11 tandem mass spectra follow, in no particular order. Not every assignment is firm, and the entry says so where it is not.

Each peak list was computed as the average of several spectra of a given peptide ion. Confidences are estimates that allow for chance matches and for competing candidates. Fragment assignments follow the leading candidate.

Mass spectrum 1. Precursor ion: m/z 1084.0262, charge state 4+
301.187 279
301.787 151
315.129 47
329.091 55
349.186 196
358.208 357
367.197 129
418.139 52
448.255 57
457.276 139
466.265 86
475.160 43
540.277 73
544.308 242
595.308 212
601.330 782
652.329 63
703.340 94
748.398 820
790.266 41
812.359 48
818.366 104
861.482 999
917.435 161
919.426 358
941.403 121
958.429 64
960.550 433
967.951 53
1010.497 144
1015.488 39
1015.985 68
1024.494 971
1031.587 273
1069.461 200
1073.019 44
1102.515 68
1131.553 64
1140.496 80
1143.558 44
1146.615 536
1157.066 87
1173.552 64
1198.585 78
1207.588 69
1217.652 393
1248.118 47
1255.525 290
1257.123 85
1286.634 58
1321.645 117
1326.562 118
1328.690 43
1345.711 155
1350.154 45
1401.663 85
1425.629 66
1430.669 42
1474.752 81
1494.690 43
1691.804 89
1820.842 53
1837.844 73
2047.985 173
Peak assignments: {"y(3)": 301.187, "y(4)": 358.208, "y(5)": 457.276, "y(6)": 544.308, "y(7)": 601.330, "y(8)": 748.398, "y(9)": 861.482, "y(10)": 960.550, "y(11)": 1031.587, "y(12)": 1146.615, "y(13)": 1217.652, "y(14)": 1345.711, "y(15)": 1474.752, "y(17)": 1691.804, "y(18)": 1820.842, "y(23)++": 1143.558, "b(5)": 540.277, "b(6)": 703.340, "b(7)": 818.366, "b(8)": 917.435, "b(11)": 1102.515, "b(12)": 1173.552, "b(13)": 1286.634, "b(14)": 1401.663, "b(18)": 1837.844, "b(18)++": 919.426, "b(19)++": 967.951, "b(20)": 2047.985, "b(20)++": 1024.494, "b(21)++": 1073.019, "b(23)++": 1157.066, "b(24)++": 1207.588, "b(25)++": 1257.123, "b(26)++": 1321.645, "b(27)++": 1350.154, "b(29)++": 1494.690, "y(14)-NH3": 1328.690, "b(20)-H2O++": 1015.488, "b(20)-NH3++": 1015.985, "b(24)-H2O++": 1198.585, "b(25)-H2O++": 1248.118, "internal QAD": 315.129, "internal PPAT": 367.197, "internal C[Carbamidomethyl]EQ": 418.139, "internal PPATV": 466.265, "internal GC[Carbamidomethyl]EQ": 475.160, "internal PPATVE": 595.308}
Peptide candidates:
- ITTSHYDVGGAAIDNHGQPLPPATVEGC[Carbamidomethyl]EQADAVLFGSVGGPK (0.99)
Mods: carbamidomethylation on C28
Elemental formula: C188H290N52O64S
Backbone bonds with an ion: 30 of 42

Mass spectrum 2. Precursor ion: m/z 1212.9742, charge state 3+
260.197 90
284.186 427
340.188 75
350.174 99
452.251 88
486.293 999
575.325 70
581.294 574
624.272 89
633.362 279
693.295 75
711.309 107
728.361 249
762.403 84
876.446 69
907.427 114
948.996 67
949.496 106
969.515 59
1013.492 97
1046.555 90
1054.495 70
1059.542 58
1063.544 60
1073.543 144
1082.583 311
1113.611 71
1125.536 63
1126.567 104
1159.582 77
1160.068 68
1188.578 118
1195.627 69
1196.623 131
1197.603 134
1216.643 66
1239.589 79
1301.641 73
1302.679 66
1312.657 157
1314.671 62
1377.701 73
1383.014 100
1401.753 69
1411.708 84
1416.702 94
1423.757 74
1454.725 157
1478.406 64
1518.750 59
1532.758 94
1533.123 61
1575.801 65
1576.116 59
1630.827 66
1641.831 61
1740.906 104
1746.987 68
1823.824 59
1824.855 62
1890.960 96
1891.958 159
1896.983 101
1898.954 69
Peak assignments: {"y(2)": 260.197, "y(5)": 575.325, "y(10)": 1046.555, "y(12)": 1216.643, "y(16)": 1630.827, "y(18)": 1890.960, "b(10)": 1082.583, "b(13)": 1423.757, "b(16)": 1746.987, "y(13)-NH3": 1314.671, "y(18) 13C": 1891.958}
Peptide candidates:
- ITLQN[Deamidated]GKLNVPEN[Deamidated]PIIPYIEGDGIGVDVTPAM[Oxidation]LK (0.45)
- ITLQNGKLN[Deamidated]VPEN[Deamidated]PIIPYIEGDGIGVDVTPAM[Oxidation]LK (0.10)
Positional isomers that this scan does not fully resolve.

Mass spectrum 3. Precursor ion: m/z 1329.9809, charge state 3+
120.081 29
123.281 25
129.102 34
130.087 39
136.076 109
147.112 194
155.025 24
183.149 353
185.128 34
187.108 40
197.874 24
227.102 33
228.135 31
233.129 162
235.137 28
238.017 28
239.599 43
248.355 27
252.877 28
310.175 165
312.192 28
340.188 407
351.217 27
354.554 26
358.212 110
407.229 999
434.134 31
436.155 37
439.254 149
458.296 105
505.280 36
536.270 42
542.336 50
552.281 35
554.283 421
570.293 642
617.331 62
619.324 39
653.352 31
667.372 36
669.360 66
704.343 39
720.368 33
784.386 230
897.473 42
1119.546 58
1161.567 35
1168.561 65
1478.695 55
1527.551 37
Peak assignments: {"y(1)": 147.112, "y(2)": 310.175, "y(3)": 407.229, "y(4)": 570.293, "y(5)": 669.360, "y(6)": 784.386, "y(7)": 897.473, "b(2)": 185.128, "b(5)": 542.336, "b(14)": 1478.695, "y(1)-H2O": 129.102, "y(1)-NH3": 130.087, "y(4)-H2O": 552.281, "internal VS": 187.108, "internal LN": 228.135, "internal PIE": 340.188, "internal PIF": 358.212, "internal NM[Oxidation]GD": 434.134, "internal PIEV": 439.254, "internal PIFF": 505.280, "internal PIEVD": 554.283, "internal PIFFN": 619.324, "internal PIEVDV": 653.352, "internal PIFFNT": 720.368, "immonium F": 120.081, "immonium Y": 136.076}
Peptide candidates:
- IAPIFFNTMEDAGALPIEVDVSN[Deamidated]LNM[Oxidation]GDVIDVYPYK (0.45)
- IAPIFFNTMEDAGALPIEVDVSNLN[Deamidated]M[Oxidation]GDVIDVYPYK (0.40)
Positional isomers that this scan does not fully resolve.

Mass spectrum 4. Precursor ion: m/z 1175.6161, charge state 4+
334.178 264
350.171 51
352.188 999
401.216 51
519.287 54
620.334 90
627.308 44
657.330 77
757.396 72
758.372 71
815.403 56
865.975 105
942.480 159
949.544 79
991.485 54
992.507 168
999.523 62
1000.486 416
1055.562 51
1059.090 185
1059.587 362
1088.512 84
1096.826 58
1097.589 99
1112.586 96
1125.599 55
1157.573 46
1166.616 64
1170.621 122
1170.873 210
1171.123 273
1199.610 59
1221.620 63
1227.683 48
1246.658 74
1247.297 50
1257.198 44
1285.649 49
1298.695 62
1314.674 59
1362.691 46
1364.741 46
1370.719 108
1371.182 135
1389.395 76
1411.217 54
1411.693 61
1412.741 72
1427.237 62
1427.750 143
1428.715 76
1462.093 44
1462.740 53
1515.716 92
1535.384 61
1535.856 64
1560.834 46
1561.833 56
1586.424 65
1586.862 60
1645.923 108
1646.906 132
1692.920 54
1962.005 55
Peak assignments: {"y(5)": 519.287, "y(6)": 620.334, "y(7)": 757.396, "y(9)": 942.480, "y(10)": 1055.562, "y(11)": 1112.586, "y(12)": 1199.610, "y(13)": 1314.674, "y(16)++": 815.403, "y(36)+++": 1247.297, "y(43)+++": 1462.740, "y(44)++++": 1125.599, "b(25)++": 1257.198, "b(30)++": 1535.856, "y(4)-NH3": 401.216, "y(14)-H2O": 1411.693, "y(26)-H2O++": 1362.691, "b(11)-H2O": 999.523, "b(11)-NH3": 1000.486, "p-H2O++++": 1171.123}
Peptide candidates:
- ISIFAGQSGVGKSSLLN[Deamidated]ALLGLQKEILTN[Deamidated]DISDN[Deamidated]SGLGQHTTTAAR (0.60)
- ISIFAGQ[Deamidated]SGVGKSSLLN[Deamidated]ALLGLQKEILTN[Deamidated]DISDNSGLGQHTTTAAR (0.25)
Positional isomers that this scan does not fully resolve.

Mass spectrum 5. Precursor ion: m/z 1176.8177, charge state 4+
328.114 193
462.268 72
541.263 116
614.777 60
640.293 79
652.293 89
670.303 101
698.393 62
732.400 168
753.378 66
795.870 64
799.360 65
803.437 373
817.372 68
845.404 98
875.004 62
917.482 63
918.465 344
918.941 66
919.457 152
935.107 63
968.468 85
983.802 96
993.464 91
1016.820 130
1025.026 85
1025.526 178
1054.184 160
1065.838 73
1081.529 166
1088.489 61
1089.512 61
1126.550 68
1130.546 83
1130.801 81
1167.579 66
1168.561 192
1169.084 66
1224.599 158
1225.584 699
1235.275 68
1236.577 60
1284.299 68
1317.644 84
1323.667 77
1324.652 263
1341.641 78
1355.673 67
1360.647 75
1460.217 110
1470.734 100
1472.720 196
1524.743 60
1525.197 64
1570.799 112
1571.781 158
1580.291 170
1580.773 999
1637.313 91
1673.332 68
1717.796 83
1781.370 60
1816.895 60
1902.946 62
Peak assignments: {"y(4)": 462.268, "y(7)": 732.400, "y(8)": 803.437, "y(9)": 918.465, "y(10)": 1081.529, "y(10)++": 541.263, "y(11)": 1168.561, "y(12)": 1225.584, "y(13)": 1324.652, "y(15)": 1570.799, "y(18)": 1902.946, "y(23)++": 1236.577, "y(32)++": 1673.332, "y(34)++": 1781.370, "y(35)++": 1816.895, "y(36)+++": 1235.275, "y(37)+++": 1284.299, "y(39)+++": 1355.673, "y(44)++++": 1130.801, "b(7)": 640.293, "b(8)": 753.378, "b(14)-H2O": 1341.641, "internal PDD": 328.114, "y(9) 13C": 919.457, "y(15) 13C": 1571.781}
Peptide candidates:
- IAPDDGALTFAAESALPGSPTHISTDHQ[Deamidated]GQFVFVGSYN[Deamidated]AGNVSVTR (0.70)
- IAPDDGALTFAAESALPGSPTHISTDHQGQ[Deamidated]FVFVGSYN[Deamidated]AGNVSVTR (0.15)
Positional isomers that this scan does not fully resolve.

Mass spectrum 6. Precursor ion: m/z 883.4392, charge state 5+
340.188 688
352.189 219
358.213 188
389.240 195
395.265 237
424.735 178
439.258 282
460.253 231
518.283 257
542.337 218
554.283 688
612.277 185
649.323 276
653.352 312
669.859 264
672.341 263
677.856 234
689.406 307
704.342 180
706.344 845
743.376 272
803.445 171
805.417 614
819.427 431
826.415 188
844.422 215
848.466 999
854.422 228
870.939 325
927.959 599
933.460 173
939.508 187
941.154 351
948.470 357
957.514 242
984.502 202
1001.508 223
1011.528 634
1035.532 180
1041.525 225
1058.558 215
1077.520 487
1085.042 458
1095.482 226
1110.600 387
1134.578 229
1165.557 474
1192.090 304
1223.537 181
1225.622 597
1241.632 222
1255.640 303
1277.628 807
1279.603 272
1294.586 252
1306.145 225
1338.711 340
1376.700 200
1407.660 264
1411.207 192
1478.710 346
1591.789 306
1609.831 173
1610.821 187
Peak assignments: {"y(4)": 460.253, "y(7)": 848.466, "y(7)++": 424.735, "y(8)": 1011.528, "y(9)": 1110.600, "y(10)": 1225.622, "y(11)": 1338.711, "y(11)++": 669.859, "y(14)": 1609.831, "y(14)++": 805.417, "y(15)++": 870.939, "y(16)++": 927.959, "y(17)++": 984.502, "y(18)++": 1041.525, "y(19)++": 1085.042, "y(20)++": 1134.578, "y(21)++": 1192.090, "y(22)++": 1241.632, "y(23)++": 1306.145, "y(25)++": 1411.207, "y(25)+++": 941.154, "b(4)": 395.265, "b(5)": 542.337, "b(6)": 689.406, "b(10)": 1165.557, "internal PIE": 340.188, "internal PIF": 358.213, "internal PIEV": 439.258, "internal PIEVD": 554.283, "internal PIEVDV": 653.352, "y(14) 13C": 1610.821}
Peptide candidates:
- IAPIFFN[Deamidated]TMEDAGALPIEVDVSNLNMGDVIDVYPYKGEVR (0.95)
Mods: deamidation on N7
Elemental formula: C199H306N46O63S2
Backbone bonds with an ion: 21 of 39

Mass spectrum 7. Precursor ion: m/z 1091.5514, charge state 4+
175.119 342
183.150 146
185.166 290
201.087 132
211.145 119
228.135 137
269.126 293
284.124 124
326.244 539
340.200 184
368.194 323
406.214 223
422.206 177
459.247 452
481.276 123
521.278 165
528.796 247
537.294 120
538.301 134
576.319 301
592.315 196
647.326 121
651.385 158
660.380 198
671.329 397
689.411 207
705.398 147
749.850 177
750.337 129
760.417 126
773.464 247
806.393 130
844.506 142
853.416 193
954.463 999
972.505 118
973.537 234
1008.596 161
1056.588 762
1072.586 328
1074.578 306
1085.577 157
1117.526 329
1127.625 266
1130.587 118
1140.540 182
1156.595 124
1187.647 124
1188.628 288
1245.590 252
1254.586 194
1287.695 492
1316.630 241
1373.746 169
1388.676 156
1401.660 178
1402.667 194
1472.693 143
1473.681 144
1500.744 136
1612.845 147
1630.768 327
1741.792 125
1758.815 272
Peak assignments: {"y(3)": 422.206, "y(5)": 592.315, "y(6)": 705.398, "y(10)++": 537.294, "y(14)": 1473.681, "b(6)": 660.380, "b(7)": 773.464, "b(8)": 844.506, "b(9)": 973.537, "b(10)": 1074.578, "b(11)": 1188.628, "b(12)": 1287.695, "b(15)": 1612.845, "b(21)++": 1130.587, "y(13)-NH3++": 671.329, "b(10)-H2O": 1056.588, "b(10)-H2O++": 528.796}
Peptide candidates:
- KFGVEVIAETNVPLDPN[Deamidated]VHQAIAMVESDDVAPGN[Deamidated]VLGIM[Oxidation]QK (0.85)
Mods: deamidation on N17, deamidation on N34 and oxidation on M39
Elemental formula: C191H308N48O64S2
Backbone bonds with an ion: 14 of 40

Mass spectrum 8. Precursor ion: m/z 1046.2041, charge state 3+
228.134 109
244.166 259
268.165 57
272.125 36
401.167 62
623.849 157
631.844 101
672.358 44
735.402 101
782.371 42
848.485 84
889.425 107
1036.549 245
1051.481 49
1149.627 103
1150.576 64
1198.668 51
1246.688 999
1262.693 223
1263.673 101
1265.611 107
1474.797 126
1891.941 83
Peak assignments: {"y(2)": 244.166, "y(6)": 735.402, "y(7)": 848.485, "y(9)": 1036.549, "y(10)": 1149.627, "y(11)": 1246.688, "y(11)++": 623.849, "y(13)": 1474.797, "b(6)": 672.358, "b(9)": 1051.481, "b(14)++": 782.371, "b(16)++": 889.425, "internal NL": 228.134, "internal PLG": 268.165, "internal GVD": 272.125, "internal EGVD": 401.167}
Peptide candidates:
- IKN[Deamidated]SVETM[Oxidation]MVNLEGVDIPLGMISQYLPK (0.45)
- IKN[Deamidated]SVETMM[Oxidation]VNLEGVDIPLGMISQYLPK (0.40)
Positional isomers that this scan does not fully resolve.

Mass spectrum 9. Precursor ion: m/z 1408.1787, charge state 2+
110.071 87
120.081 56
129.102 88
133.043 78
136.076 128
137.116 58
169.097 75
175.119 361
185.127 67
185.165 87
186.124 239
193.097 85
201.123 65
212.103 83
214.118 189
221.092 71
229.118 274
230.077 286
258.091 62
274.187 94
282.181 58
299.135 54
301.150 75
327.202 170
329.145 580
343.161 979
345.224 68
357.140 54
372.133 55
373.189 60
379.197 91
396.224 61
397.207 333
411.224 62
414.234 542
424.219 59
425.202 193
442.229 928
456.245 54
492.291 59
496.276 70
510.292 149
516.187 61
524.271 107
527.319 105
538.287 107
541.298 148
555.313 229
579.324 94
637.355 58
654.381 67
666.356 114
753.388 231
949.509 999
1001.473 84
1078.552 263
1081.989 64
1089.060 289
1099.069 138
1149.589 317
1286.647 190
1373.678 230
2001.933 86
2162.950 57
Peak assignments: {"y(1)": 175.119, "y(2)": 274.187, "y(3)": 345.224, "y(4)": 492.291, "y(5)": 579.324, "y(6)": 666.356, "y(7)": 753.388, "y(9)": 949.509, "y(10)": 1078.552, "y(11)": 1149.589, "y(12)": 1286.647, "y(13)": 1373.678, "y(19)": 2001.933, "y(19)++": 1001.473, "b(2)": 229.118, "b(3)": 343.161, "b(4)": 442.229, "b(5)": 555.313, "b(6)": 654.381, "b(4)-H2O": 424.219, "b(4)-NH3": 425.202, "b(5)-NH3": 538.287, "b(6)-NH3": 637.355, "a(2)": 201.123, "a(4)": 414.234, "a(5)": 527.319, "internal NV-CO": 186.124, "internal PN": 212.103, "internal NV": 214.118, "internal DN": 230.077, "internal C[Carbamidomethyl]P": 258.091, "internal PNS": 299.135, "internal NVL": 327.202, "internal DNV": 329.145, "internal C[Carbamidomethyl]PN": 372.133, "internal LVC[Carbamidomethyl]": 373.189, "internal AEPV": 397.207, "internal PNSNC": 516.187, "immonium H": 110.071, "immonium F": 120.081, "immonium C(cam)": 133.043}
Peptide candidates:
- IDNVLVC[Carbamidomethyl]PNSNCISHAEPVSSSFAVR (0.99)
Mods: carbamidomethylation on C7
Elemental formula: C119H191N35O40S2
Backbone bonds with an ion: 18 of 25

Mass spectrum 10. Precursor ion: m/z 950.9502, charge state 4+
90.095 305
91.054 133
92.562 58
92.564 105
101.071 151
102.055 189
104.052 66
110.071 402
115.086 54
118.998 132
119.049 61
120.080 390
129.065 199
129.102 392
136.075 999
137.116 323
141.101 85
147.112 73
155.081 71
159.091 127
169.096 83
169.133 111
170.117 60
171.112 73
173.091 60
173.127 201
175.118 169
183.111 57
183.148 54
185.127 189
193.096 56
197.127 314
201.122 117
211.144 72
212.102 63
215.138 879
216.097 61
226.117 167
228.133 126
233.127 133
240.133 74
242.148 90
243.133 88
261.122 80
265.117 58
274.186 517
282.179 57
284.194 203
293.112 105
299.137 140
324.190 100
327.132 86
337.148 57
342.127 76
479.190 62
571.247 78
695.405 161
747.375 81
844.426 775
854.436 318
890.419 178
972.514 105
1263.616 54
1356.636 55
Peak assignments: {"y(1)": 175.118, "y(2)": 274.186, "y(6)": 747.375, "y(7)": 844.426, "y(8)": 972.514, "b(2)-H2O": 240.133, "internal PDE": 342.127, "internal PPFND": 571.247, "immonium Q": 101.071, "immonium E": 102.055, "immonium H": 110.071, "immonium F": 120.080, "immonium Y": 136.075}
Peptide candidates:
- KEIPDEVHVDPYLCTYYYEIN[Deamidated]N[Deamidated]QKPPFNDVR (0.60)

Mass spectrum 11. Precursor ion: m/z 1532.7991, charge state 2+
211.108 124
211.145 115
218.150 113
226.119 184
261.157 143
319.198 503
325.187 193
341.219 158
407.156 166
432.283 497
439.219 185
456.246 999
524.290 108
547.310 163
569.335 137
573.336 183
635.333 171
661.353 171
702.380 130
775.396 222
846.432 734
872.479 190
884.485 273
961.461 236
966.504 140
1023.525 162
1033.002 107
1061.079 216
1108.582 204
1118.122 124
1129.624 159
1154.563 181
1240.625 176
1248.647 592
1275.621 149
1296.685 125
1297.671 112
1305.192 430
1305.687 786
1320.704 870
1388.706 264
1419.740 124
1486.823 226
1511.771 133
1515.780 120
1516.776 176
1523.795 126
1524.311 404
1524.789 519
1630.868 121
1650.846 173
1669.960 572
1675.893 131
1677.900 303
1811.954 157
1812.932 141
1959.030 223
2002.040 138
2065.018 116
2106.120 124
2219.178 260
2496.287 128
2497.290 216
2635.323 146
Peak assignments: {"y(2)": 218.150, "y(3)": 319.198, "y(4)": 432.283, "y(5)": 547.310, "y(6)": 661.353, "y(7)": 775.396, "y(8)": 846.432, "y(9)": 961.461, "y(13)": 1275.621, "y(14)": 1388.706, "y(25)": 2496.287, "y(25)++": 1248.647, "y(26)++": 1305.192, "b(3)": 341.219, "b(4)": 456.246, "b(5)": 569.335, "b(22)": 2219.178, "b(2)-NH3": 211.108, "b(4)-NH3": 439.219, "p-H2O++": 1523.795, "internal IP": 211.145, "internal PGA": 226.119, "internal PGAV": 325.187, "internal PGAVAQ": 524.290, "y(26)++ 13C": 1305.687, "p-H2O++ 13C": 1524.311, "p-H2O++ 13C2": 1524.789, "y(25) 13C": 2497.290}
Peptide candidates:
- INLDIPGAVAQALREDLGGTVDANNDITAK (0.90)
Mods: none
Elemental formula: C130H218N38O47
Backbone bonds with an ion: 13 of 29

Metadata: Biological source: Escherichia coli. Method used for fragmentation: HCD.